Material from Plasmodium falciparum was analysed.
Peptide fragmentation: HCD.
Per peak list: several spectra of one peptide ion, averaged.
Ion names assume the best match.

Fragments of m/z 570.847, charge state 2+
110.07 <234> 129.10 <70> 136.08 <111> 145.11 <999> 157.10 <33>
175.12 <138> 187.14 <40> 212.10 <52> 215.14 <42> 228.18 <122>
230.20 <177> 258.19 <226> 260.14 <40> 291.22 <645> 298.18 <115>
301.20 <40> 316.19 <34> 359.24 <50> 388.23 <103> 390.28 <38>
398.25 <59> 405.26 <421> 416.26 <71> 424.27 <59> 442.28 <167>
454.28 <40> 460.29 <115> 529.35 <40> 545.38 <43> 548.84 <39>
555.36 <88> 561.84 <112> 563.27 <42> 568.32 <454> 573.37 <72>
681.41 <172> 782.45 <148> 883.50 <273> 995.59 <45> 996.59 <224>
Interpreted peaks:
136.08 → imm Y
145.11 → cleaved tag
187.14 → internal TL-CO
215.14 → internal TL
230.20 → a1
258.19 → b1
291.22 → y1
298.18 → internal TTL-H2O
316.19 → internal TTL
359.24 → b2
388.23 → y2-NH3
405.26 → y2
442.28 → b3-H2O
460.29 → b3
545.38 → a4
555.36 → b4-H2O
561.84 → precursor-H2O 2+
568.32 → y3
573.37 → b4
681.41 → y4
782.45 → y5
883.50 → y6
Matches: {"(itraq4)-LTTLYNK(itraq4)": "confident, 99%"}
Molecular formula: C47[13C]6H89N11[15N]2O14; Theoretical neutral mass: 1139.6794 Da; Matched intensity: 77%; Bond coverage: 6 of 6; Stretches of unproven order: none